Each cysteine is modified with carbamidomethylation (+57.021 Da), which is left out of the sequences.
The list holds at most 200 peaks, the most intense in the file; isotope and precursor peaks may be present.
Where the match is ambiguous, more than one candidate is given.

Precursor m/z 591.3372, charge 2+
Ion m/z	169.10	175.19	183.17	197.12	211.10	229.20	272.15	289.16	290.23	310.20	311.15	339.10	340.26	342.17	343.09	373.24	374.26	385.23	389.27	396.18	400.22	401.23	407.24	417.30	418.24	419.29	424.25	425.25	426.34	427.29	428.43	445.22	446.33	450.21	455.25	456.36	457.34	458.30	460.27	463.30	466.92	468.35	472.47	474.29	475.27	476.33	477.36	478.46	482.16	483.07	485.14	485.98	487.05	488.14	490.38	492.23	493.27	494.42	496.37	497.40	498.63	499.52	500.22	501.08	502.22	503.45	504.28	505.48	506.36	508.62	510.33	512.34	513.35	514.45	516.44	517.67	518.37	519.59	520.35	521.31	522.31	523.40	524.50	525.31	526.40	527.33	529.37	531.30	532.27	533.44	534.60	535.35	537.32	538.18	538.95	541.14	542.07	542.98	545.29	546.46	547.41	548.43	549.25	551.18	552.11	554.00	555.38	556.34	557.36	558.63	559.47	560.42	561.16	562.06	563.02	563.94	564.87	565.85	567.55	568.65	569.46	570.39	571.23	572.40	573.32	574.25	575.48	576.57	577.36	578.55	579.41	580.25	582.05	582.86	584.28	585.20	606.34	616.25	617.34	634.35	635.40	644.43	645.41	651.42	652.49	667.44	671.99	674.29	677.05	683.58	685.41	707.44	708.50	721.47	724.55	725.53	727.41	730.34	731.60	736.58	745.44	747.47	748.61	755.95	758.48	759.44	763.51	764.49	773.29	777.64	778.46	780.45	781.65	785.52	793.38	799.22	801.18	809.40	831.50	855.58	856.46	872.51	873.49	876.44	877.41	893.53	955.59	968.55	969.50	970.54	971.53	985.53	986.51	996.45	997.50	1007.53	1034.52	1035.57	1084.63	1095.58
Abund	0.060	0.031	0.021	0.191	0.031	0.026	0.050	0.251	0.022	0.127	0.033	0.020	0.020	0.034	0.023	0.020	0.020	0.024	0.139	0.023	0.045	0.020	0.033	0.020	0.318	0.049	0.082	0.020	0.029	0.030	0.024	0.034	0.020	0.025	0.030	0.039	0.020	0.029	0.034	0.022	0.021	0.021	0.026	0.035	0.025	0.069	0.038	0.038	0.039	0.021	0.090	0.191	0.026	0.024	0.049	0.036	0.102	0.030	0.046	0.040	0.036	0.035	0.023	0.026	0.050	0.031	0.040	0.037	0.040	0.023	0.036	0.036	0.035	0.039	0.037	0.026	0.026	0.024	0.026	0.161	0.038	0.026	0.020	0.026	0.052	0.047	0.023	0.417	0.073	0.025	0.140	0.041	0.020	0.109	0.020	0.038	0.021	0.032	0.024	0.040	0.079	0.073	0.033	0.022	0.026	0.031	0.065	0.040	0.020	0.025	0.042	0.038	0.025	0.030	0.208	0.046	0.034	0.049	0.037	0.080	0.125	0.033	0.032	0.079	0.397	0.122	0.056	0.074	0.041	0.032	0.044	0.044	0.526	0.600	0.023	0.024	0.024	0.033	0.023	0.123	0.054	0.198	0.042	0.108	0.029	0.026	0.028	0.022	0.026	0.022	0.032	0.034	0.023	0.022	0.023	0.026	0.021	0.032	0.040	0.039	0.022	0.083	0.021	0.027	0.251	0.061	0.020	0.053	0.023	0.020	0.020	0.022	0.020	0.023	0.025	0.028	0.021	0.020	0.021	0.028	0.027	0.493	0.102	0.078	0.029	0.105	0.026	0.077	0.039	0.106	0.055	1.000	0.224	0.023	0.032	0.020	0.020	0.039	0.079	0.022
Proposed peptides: {"PVLNNLLENR": 0.99}
PTMs: none | Precursor neutral mass: 1180.660 Da
Fragment assignments: 175.19 (y1+); 197.12 (b2+); 289.16 (y2+); 310.20 (b3+); 407.24 (b4-NH3+); 418.24 (y3+); 419.29 (y3+ M+1); 424.25 (b4+); 425.25 (b4+ M+1); 493.27 (y8++); 521.31 (b5-NH3+); 522.31 (b5-NH3+ M+1); 531.30 (y4+); 532.27 (y4+ M+1); 538.18 (b5+); 582.05 (precursor-H2O++); 634.35 (b6-NH3+); 635.40 (b6-NH3+ M+1); 644.43 (y5+); 645.41 (y5+ M+1); 651.42 (b6+); 652.49 (b6+ M+1); 747.47 (b7-NH3+); 748.61 (b7-NH3+ M+1); 758.48 (y6+); 759.44 (y6+ M+1); 764.49 (b7+); 872.51 (y7+); 873.49 (y7+ M+1); 893.53 (b8+); 985.53 (y8+); 986.51 (y8+ M+1); 1007.53 (b9+); 1084.63 (y9+)

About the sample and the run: Sample conditions: run type: standard; material: synthetic tryptic peptide pool. Mass spectrometer: Orbitrap Fusion ETD. Fragmentation method: CID. Low-resolution MS/MS; allow 0.5 m/z on fragment masses. Source: synthetic peptides.